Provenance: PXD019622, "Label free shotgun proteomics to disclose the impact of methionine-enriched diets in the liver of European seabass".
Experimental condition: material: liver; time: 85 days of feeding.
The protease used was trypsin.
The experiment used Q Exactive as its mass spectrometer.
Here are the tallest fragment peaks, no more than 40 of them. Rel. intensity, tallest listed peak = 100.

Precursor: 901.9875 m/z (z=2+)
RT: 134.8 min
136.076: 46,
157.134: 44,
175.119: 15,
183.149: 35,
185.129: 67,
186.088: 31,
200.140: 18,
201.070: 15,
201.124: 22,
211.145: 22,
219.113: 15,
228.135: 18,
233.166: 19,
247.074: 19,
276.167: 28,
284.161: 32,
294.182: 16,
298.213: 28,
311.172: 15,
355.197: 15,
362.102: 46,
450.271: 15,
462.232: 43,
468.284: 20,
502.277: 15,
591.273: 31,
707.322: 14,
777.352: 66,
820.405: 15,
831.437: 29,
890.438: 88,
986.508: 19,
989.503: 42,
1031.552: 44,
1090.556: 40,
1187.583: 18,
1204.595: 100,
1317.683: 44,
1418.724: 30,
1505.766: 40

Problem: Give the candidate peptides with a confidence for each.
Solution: ALLSTLNTVLWEGETR (confident)

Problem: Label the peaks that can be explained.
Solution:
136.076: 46 none,
157.134: 44 a2,
175.119: 15 y1,
183.149: 35 none,
185.129: 67 b2,
186.088: 31 none,
200.140: 18 int(LN-CO),
201.070: 15 none,
201.124: 22 int(LS),
211.145: 22 none,
219.113: 15 none,
228.135: 18 int(LN),
233.166: 19 none,
247.074: 19 none,
276.167: 28 y2,
284.161: 32 none,
294.182: 16 none,
298.213: 28 b3,
311.172: 15 none,
355.197: 15 none,
362.102: 46 none,
450.271: 15 none,
462.232: 43 y4,
468.284: 20 b5-H2O,
502.277: 15 none,
591.273: 31 y5,
707.322: 14 none,
777.352: 66 y6,
820.405: 15 none,
831.437: 29 none,
890.438: 88 y7,
986.508: 19 none,
989.503: 42 y8,
1031.552: 44 none,
1090.556: 40 y9,
1187.583: 18 none,
1204.595: 100 y10,
1317.683: 44 y11,
1418.724: 30 y12,
1505.766: 40 y13

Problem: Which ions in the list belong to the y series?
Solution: y1, y2, y4, y5, y6, y7, y8, y9, y10, y11, y12 and y13.

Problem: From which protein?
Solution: Cyclin-G-associated kinase (gak, A0A8P4G3Q3), residues 1231 to 1246.

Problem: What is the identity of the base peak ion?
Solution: The peak at m/z 1204.595 is the ion y10, which here means the last 10 residues (NTVLWEGETR), charge 1+.

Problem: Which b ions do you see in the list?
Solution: b2 and b3.